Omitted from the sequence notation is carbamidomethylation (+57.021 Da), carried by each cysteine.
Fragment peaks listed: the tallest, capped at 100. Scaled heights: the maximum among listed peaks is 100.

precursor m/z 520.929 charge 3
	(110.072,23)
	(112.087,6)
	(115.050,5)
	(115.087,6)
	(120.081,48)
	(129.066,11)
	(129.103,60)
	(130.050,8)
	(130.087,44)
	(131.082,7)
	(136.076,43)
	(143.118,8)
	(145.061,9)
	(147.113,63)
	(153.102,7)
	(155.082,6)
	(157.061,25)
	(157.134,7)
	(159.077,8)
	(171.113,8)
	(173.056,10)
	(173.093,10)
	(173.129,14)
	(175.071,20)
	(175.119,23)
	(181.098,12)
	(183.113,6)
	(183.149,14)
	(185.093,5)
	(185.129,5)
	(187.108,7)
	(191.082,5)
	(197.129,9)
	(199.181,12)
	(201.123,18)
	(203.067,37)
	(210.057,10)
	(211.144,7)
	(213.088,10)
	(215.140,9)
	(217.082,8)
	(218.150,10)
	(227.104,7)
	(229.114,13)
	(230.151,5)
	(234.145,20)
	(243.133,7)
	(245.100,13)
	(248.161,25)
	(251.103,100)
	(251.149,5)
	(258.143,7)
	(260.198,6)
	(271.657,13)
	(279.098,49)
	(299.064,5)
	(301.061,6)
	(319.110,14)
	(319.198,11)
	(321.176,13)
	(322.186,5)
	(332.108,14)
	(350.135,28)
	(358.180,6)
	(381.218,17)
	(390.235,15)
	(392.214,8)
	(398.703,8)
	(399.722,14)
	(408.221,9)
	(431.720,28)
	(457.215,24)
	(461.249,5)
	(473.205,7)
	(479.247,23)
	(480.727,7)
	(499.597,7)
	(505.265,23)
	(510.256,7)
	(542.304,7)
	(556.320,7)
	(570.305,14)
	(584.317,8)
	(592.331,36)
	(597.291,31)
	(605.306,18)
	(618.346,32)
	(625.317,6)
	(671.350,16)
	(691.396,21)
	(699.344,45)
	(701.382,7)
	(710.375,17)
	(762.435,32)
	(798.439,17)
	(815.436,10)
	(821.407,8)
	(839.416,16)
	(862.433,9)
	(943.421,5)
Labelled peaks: 147.11 y1+ +K, 248.16 y2+ +T, 319.20 y3+ +A, 390.24 y4+ +A, 505.27 y5+ +D, 618.35 y6+ +L, 862.43 y8+ +PM(ox), 431.72 y8++, 173.06 b2+ +DG, 457.22 b4+ +QR, 229.11 b4++, 570.31 b5+ +I, 699.34 b6+ +E, 398.70 b7++ +P, 943.42 b8+ +M(ox), 129.10 y1-H2O+, 130.09 y1-NH3+, 230.15 y2-H2O+, 187.11 y4-NH3++, 701.38 y7-CH4SO+, 798.44 y8-CH4SO+, 399.72 y8-CH4SO++, 145.06 a2+, 542.30 a5+, 671.35 a6+, 499.60 precursor-CH4SO+++, 358.18 int(PM(ox)L), 473.21 int(PM(ox)LD), 112.09 Imm-R-NH3
Likeliest peptide: DGQRIEPM(ox)LDAATK (prob. 99%)
Calculated mass: 1559.7614 Da
Intensity explained: 34%
Bond coverage: 11 of 13
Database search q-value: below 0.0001
Neutral mass: 1559.765 Da
Order taken from the database: D1-G2, Q3-R4
Another precursor seems to contribute: DYAVLSASSK (2+), giving 234.15 y2+, 279.10 b2+, 321.18 y3+, 350.14 b3+, 392.21 y4+, 479.25 y5+, 592.33 y6+, 691.40 y7+, 762.44 y8+

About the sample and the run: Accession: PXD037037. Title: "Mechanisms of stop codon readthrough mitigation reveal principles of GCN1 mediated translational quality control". Organisms in this study: Caenorhabditis elegans and Homo sapiens. The protease used was trypsin. Fragment spectra were generated by HCD and measured on Q Exactive HF.